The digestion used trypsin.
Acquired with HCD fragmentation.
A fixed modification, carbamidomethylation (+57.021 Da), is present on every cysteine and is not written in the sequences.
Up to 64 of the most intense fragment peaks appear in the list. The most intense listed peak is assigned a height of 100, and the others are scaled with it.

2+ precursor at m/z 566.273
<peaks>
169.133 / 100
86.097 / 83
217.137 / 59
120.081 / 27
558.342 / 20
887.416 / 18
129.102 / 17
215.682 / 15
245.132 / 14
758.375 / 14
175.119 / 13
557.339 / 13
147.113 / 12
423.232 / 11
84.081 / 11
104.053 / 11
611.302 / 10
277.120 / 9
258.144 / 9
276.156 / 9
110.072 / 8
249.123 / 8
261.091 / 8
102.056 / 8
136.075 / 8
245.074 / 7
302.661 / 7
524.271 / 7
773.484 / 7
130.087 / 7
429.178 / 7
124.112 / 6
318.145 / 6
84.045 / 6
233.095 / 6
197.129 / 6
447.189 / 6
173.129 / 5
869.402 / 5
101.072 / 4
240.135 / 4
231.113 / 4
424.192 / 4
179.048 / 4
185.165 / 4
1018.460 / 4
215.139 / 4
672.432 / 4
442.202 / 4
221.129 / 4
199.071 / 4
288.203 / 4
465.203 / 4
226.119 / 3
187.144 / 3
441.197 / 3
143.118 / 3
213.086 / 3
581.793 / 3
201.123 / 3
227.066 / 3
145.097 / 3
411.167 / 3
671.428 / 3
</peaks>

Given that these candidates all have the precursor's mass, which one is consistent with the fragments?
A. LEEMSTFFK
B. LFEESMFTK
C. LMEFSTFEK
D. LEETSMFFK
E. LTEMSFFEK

Final answer: C, LMEFSTFEK. Matched fragment ions of the b and y series: 2 for A, 2 for B, 9 for C, 2 for D and 5 for E.

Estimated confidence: near certain
What each peak is:
147.113	y1
276.156	y2
423.232	y3
524.271	y4
611.302	y5
758.375	y6
887.416	y7
1018.460	y8
245.132	b2
129.102	y1-H2O
130.087	y1-NH3
258.144	y2-H2O
869.402	y7-H2O
217.137	a2
221.129	internal-TF-CO
231.113	internal-TF-H2O
233.095	internal-ME-CO
249.123	internal-TF
261.091	internal-ME
277.120	internal-EF
465.203	internal-EFST
84.045	imm. E-H2O
84.081	imm. K-NH3
86.097	imm. L/I
102.056	imm. E
104.053	imm. M
120.081	imm. F